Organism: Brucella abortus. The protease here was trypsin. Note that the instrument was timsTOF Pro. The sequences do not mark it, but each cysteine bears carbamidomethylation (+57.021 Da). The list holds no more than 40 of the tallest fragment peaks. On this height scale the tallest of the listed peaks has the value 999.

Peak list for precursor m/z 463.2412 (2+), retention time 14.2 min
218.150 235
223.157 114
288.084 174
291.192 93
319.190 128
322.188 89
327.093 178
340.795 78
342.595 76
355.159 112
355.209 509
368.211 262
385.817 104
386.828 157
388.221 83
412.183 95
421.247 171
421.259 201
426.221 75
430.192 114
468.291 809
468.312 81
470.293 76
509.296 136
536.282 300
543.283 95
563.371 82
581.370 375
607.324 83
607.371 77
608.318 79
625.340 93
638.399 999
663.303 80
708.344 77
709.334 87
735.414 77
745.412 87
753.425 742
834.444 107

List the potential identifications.
GDDGLLHAK, confident

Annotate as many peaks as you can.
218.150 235 y2
223.157 114 n/a
288.084 174 b3
291.192 93 y5^2
319.190 128 n/a
322.188 89 LHA internal
327.093 178 b4-H2O
340.795 78 n/a
342.595 76 n/a
355.159 112 n/a
355.209 509 y3
368.211 262 y7-H2O^2
385.817 104 n/a
386.828 157 n/a
388.221 83 n/a
412.183 95 n/a
421.247 171 n/a
421.259 201 GLLH internal
426.221 75 y8-NH3^2
430.192 114 n/a
468.291 809 y4
468.312 81 n/a
470.293 76 n/a
509.296 136 n/a
536.282 300 n/a
543.283 95 n/a
563.371 82 n/a
581.370 375 y5
607.324 83 n/a
607.371 77 n/a
608.318 79 n/a
625.340 93 n/a
638.399 999 y6
663.303 80 n/a
708.344 77 n/a
709.334 87 n/a
735.414 77 y7-H2O
745.412 87 n/a
753.425 742 y7
834.444 107 n/a

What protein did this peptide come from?
DgoK, 2-dehydro-3-deoxygalactonokinase (dgoK, Q579F6), residues 36 to 44.

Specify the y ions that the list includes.
y2, y3, y4, y5, y6 and y7.

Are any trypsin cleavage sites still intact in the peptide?
There are none.